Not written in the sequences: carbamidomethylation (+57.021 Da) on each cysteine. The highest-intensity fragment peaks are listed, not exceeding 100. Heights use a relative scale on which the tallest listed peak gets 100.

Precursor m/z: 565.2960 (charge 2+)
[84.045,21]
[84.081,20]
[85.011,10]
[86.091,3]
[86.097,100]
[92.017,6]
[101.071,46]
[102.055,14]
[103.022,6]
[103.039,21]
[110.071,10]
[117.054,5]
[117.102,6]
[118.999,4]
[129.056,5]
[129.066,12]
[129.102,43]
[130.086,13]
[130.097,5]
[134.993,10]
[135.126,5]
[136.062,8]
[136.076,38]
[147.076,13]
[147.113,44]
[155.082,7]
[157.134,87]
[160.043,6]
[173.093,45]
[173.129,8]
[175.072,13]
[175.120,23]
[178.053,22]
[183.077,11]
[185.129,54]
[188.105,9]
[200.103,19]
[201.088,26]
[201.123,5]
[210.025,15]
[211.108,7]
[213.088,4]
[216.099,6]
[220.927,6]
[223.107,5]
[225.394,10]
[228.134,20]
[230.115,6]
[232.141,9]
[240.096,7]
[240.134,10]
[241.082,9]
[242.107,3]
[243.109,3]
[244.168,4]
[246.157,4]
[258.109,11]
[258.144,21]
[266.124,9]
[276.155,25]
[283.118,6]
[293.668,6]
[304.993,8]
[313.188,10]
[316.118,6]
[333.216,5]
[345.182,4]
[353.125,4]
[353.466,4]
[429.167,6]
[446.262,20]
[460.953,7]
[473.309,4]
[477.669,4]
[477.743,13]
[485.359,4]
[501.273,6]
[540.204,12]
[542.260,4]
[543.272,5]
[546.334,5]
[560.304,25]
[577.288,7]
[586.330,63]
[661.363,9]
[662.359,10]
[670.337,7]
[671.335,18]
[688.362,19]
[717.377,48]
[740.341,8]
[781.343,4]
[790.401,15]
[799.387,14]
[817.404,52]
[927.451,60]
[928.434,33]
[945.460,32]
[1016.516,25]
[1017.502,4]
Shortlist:
1. LAQEQNGIEK 0.99
Mods: none
Formula: C47H80N14O18
Monoisotopic mass: 1128.5775 Da
Bonds covered: 7 of 9
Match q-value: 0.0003
Measured neutral mass: 1128.577 Da
Order not shown by the fragments: L1-A2, G7-I8
Explained peaks: 84.045: immonium E-H2O, 84.081: immonium K-NH3, 86.097: immonium L/I, 101.071: immonium Q, 102.055: immonium E, 129.102: y1-H2O+, 130.086: y1-NH3+, 147.113: y1+, 157.134: a2+, 185.129: b2+, 200.103: internal AQ, 230.115: internal QE-CO, 240.096: internal QE-H2O, 243.109: internal QN, 258.109: internal QE, 258.144: y2-H2O+, 276.155: y2+, 313.188: b3+, 446.262: y4+, 543.272: y5-NH3+, 560.304: y5+, 671.335: y6-NH3+, 688.362: y6+, 799.387: y7-H2O+, 817.404: y7+, 927.451: y8-H2O+, 928.434: y8-NH3+, 945.460: y8+

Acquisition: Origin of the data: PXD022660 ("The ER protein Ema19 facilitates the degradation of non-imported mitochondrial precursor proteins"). Species listed for the study: Chlamydomonas reinhardtii and Saccharomyces cerevisiae. The sample: material: cell lysate; medium: full medium with 2% glucose; extract: GFP-Trap co-immunoprecipitation, on-bead tryptic digest. Cleaved with trypsin. The mass spectrometer was Q Exactive HF. Fragment peaks have been charge-reduced to 1+ wherever their charge could be determined.